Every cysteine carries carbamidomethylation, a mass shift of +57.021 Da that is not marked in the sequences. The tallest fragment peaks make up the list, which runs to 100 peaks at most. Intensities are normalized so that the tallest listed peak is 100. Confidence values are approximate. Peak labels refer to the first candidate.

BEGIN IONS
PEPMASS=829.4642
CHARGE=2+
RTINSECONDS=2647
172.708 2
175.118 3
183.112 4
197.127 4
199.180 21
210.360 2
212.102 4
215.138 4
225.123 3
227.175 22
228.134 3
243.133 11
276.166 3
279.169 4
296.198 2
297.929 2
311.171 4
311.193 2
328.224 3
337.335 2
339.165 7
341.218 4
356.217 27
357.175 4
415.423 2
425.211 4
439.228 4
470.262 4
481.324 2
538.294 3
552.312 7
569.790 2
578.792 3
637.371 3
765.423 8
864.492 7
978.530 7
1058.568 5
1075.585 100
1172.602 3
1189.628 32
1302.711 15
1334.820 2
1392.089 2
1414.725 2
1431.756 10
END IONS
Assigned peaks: y(1)+ 175.118, a(2)+ 199.180, internal NP 212.102, internal LE-CO 215.138, internal LE-H2O 225.123, b(2)+ 227.175, internal LN 228.134, internal LE 243.133, y(2)+ 276.166, internal PNV 311.171, a(3)+ 328.224, internal ELN-H2O 339.165, b(3)+ 356.217, internal ELN 357.175, internal NPNV 425.211, y(3)+ 439.228, internal LELN 470.262, y(9)++ 538.294, y(4)+ 552.312, y(6)+ 765.423, y(7)+ 864.492, y(8)+ 978.530, y(9)-NH3+ 1058.568, y(9)+ 1075.585, y(10)-NH3+ 1172.602, y(10)+ 1189.628, y(11)+ 1302.711, y(12)-NH3+ 1414.725, y(12)+ 1431.756
Top hit: ILELNPNVNVIYTR - 0.99
Modifications: none
Chemical formula: C75H124N20O22
Protein match: N-acetylmuramoyl-L-alanine amidase (Fjoh_4585, A5FB32)
Organism: Flavobacterium johnsoniae
Neutral mass: 1656.914 Da

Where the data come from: Taxon: Flavobacterium johnsoniae UW101. The sample: strain: UW101; extract: SDS-PAGE gel bands, trypsin digest. The protease used was trypsin. MS used: Orbitrap Fusion Lumos.